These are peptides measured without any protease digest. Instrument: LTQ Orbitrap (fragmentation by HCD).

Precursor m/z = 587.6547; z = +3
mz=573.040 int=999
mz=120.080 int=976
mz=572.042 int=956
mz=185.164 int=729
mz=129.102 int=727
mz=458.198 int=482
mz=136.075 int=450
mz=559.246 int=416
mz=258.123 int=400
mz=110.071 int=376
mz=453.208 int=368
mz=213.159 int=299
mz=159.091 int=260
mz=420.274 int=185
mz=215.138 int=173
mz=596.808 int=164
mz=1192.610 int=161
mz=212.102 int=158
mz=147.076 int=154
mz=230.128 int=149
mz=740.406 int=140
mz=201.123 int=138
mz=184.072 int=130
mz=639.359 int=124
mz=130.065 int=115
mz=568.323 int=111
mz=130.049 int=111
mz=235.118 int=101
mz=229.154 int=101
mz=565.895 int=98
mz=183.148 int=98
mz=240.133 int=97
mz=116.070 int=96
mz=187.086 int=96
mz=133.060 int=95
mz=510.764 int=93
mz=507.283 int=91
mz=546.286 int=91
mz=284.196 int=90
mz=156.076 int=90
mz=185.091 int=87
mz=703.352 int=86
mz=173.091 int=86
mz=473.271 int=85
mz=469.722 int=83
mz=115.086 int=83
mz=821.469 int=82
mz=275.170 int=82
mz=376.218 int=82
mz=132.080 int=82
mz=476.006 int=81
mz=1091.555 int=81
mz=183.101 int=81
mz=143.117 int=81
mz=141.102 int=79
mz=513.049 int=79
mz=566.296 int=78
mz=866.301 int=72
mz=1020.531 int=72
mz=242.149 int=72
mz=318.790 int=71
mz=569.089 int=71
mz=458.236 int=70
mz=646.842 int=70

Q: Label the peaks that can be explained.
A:
453.208 → y4+
566.296 → y5+
703.352 → y6+
1020.531 → y9+
510.764 → y9++
1091.555 → y10+
546.286 → y10++
1192.610 → y11+
596.808 → y11++
213.159 → b2+
284.196 → b3+
130.049 → y1-H2O+
185.164 → a2+
458.236 → internal AWVT
110.071 → immonium H
120.080 → immonium F
159.091 → immonium W

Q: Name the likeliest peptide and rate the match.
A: LVAWVTAGFLHIPHAE
Reliability: 99%

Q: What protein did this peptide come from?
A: Amine oxidase [copper-containing] 3 (AOC3, Q16853), residues 674 to 689.

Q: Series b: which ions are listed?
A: b2 and b3.

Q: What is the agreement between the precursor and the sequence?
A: That is an error of +0.7 ppm, since the calculated m/z is 587.6543.

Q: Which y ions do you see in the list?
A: y4, y5, y6, y9, y10 and y11.